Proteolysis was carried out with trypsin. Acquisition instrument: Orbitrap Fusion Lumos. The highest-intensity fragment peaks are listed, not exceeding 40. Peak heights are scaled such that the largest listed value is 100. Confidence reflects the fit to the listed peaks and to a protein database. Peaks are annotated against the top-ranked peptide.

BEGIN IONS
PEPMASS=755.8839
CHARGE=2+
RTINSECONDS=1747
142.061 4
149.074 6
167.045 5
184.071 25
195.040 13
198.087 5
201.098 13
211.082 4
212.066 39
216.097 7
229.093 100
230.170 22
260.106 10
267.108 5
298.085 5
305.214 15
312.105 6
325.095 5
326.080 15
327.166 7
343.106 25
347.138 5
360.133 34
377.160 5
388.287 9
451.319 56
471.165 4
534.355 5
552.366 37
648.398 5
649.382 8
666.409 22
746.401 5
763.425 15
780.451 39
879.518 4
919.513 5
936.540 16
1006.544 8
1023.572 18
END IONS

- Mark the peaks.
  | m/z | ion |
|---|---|
| 198.087 | int. QS-H2O |
| 201.098 | a2 |
| 211.082 | b2-H2O |
| 212.066 | b2-NH3 |
| 216.097 | int. QS |
| 229.093 | b2 |
| 260.106 | int. MQ |
| 305.214 | intact tag |
| 343.106 | b3-NH3 |
| 347.138 | int. MQS |
| 360.133 | b3 |
| 451.319 | y1 |
| 471.165 | b4-NH3 |
| 534.355 | y2-H2O |
| 552.366 | y2 |
| 648.398 | y3-H2O |
| 649.382 | y3-NH3 |
| 666.409 | y3 |
| 763.425 | y4-NH3 |
| 780.451 | y4 |
| 879.518 | y5 |
| 919.513 | y6-NH3 |
| 936.540 | y6 |
| 1006.544 | y7-NH3 |
| 1023.572 | y7 |

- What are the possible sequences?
  NNMQSGVNNTK(tmtpro) (prob. 99%)

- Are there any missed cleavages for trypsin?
  None present.

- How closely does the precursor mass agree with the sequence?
  Calculated m/z: 755.8838; error: +0.1 ppm.

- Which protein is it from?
  NADH dehydrogenase [ubiquinone] iron-sulfur protein 4, mitochondrial (Ndufs4, Q9CXZ1), residues 85 to 95.

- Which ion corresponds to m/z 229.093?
  It is b2 at m/z 229.093: the first 2 residues (NN), charge 1+.